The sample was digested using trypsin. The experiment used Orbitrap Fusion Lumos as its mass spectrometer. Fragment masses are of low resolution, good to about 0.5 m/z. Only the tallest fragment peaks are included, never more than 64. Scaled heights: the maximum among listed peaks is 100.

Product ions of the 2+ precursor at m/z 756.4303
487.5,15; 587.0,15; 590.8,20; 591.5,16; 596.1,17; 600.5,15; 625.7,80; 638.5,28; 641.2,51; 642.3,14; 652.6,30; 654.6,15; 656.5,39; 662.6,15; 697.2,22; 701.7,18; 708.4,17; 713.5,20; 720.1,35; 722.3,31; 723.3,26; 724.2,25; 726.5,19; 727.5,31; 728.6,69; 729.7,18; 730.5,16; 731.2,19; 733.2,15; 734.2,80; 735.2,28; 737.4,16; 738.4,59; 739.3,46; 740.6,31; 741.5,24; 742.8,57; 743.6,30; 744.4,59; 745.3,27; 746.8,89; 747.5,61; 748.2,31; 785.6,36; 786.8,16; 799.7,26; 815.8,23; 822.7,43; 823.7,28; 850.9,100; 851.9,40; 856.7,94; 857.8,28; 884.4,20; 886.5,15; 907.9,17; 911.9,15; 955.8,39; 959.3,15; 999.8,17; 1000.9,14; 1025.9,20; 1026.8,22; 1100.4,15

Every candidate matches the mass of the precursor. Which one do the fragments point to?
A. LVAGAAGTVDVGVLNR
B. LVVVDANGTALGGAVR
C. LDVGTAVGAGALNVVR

C fits best.

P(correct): 99%
Ion assignments:
487.5	y4
600.5	y5
638.5	b7-H2O
654.6	y6-NH3
656.5	b7
713.5	b8
728.6	y7
729.7	y7 M+1
747.5	prec-H2O^2
799.7	y8
856.7	y9
857.8	y9 M+1
955.8	y10
1025.9	b12
1026.8	y11